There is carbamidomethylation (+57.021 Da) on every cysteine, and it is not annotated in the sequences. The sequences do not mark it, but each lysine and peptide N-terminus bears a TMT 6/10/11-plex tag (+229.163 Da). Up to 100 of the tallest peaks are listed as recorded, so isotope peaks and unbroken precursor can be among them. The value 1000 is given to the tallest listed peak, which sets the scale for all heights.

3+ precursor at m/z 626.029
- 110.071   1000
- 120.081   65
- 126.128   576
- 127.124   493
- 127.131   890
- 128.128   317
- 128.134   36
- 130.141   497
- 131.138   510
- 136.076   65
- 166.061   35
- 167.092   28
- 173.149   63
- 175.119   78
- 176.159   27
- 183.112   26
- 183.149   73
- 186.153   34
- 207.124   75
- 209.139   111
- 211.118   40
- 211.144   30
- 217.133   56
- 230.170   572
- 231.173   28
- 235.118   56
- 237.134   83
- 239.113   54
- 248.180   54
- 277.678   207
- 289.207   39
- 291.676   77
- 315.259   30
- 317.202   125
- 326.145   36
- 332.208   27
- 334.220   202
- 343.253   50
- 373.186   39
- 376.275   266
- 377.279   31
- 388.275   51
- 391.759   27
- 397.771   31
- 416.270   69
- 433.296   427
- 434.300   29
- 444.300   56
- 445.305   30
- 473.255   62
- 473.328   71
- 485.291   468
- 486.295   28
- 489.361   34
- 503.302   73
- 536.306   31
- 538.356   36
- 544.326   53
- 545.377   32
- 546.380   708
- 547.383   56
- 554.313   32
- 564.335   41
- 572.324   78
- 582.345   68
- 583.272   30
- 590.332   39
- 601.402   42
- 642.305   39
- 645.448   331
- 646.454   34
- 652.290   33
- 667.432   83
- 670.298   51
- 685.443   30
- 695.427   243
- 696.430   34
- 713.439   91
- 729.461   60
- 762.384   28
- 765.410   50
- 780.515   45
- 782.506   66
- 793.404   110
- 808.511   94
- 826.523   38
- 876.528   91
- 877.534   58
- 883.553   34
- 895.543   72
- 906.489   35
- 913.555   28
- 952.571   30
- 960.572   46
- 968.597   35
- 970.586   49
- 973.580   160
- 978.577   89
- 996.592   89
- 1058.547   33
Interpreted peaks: 376.275: y1 +K | 433.296: y2 +G | 546.380: y3 +L | 645.448: y4 +V | 782.506: y5 +H | 391.759: y5^2 | 883.553: y6 +T | 970.586: y7 +S | 317.202: b1 +S | 416.270: b2 +V | 583.272: b3 +S(+79.97) | 793.404: b5 +PL | 906.489: b6 +L | 952.571: y7-H2O | 485.291: b3-H3PO4 | 582.345: b4-H3PO4 | 695.427: b5-H3PO4 | 808.511: b6-H3PO4 | 895.543: b7-H3PO4 | 996.592: b8-H3PO4 | 289.207: a1 | 388.275: a2 | 765.410: a5 | 183.149: PL-CO internal | 209.139: HV-CO internal | 211.118: TH-CO internal | 211.144: PL internal | 237.134: HV internal | 239.113: TH internal | 326.145: STH internal | 110.071: imm. H | 230.170: intact tag | 126.128: reporter | 127.124: reporter | 127.131: reporter | 128.128: reporter | 128.134: reporter | 130.141: reporter | 131.138: reporter | 231.173: intact tag isotope | 377.279: y1 isotope | 434.300: y2 isotope | 486.295: b3-H3PO4 isotope | 547.383: y3 isotope | 646.454: y4 isotope | 696.430: b5-H3PO4 isotope
Putative peptide: SVS(+79.97)PLLSTHVLGK - 0.99
Modifications: phosphorylation on S3; Elemental formula: C76[13C]8H145N18[15N]2O25P; Intensity explained: 75%; Bonds covered: 11 of 12; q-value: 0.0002; Taxon: Homo sapiens; Order not shown by the fragments: P4-L5

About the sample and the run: The sample was prepared from Homo sapiens. Cleavage enzyme: trypsin. Instrument of acquisition: Q Exactive.